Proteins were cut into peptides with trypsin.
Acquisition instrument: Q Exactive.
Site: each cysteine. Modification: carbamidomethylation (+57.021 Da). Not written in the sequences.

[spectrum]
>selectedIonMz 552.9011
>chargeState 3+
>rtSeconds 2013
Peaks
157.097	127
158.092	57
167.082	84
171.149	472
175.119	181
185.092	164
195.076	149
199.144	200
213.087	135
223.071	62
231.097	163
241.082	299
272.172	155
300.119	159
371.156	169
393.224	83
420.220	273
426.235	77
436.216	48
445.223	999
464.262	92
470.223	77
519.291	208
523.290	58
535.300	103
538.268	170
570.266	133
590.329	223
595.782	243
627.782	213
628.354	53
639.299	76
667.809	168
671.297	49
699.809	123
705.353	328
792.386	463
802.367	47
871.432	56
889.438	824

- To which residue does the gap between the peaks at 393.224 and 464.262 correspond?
  The difference is 71.038, which corresponds to alanine (A), residue mass 71.037.

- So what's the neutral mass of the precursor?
  Taking the proton mass 1.00728 off the m/z and then multiplying by 3 gives 1655.681 Da.

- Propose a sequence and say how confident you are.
  EEGSN[Deamidated]GDREMSAAFR
Assignment confidence: 98%

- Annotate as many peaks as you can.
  {"175.119": "y1", "393.224": "y3", "464.262": "y4", "570.266": "y10++", "627.782": "y11++", "671.297": "y12++", "699.809": "y13++", "158.092": "y1-NH3", "241.082": "b2-H2O", "231.097": "a2"}

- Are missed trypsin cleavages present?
  No cut occurred after R8, so the count is 1.

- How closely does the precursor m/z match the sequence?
  Taking 552.9021 as the calculated m/z, the error equals -1.9 ppm.

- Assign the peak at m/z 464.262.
  That peak, m/z 464.262, is y4: the last 4 residues (AAFR), charge 1+.

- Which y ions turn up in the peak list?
  y1, y3, y4, y10, y11, y12 and y13.